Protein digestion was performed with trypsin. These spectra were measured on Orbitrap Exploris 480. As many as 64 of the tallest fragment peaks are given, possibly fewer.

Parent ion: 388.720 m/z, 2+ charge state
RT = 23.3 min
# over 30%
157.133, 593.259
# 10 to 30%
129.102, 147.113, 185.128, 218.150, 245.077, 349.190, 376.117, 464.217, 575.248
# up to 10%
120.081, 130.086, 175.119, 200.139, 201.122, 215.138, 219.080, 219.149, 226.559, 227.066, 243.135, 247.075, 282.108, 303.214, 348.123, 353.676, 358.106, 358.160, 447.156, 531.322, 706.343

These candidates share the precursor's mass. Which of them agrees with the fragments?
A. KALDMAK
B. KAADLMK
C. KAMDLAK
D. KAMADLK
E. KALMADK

It is A, KALDMAK. b and y ions that find a matching peak: 5 for A, 2 for B, 3 for C, 2 for D and 3 for E.

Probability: 99%
Matched peaks:
- y1-H2O, 129.10
- y1-NH3, 130.09
- y1, 147.11
- b2, 200.14
- y2-NH3, 201.12
- y2, 218.15
- y3, 349.19
- y4, 464.22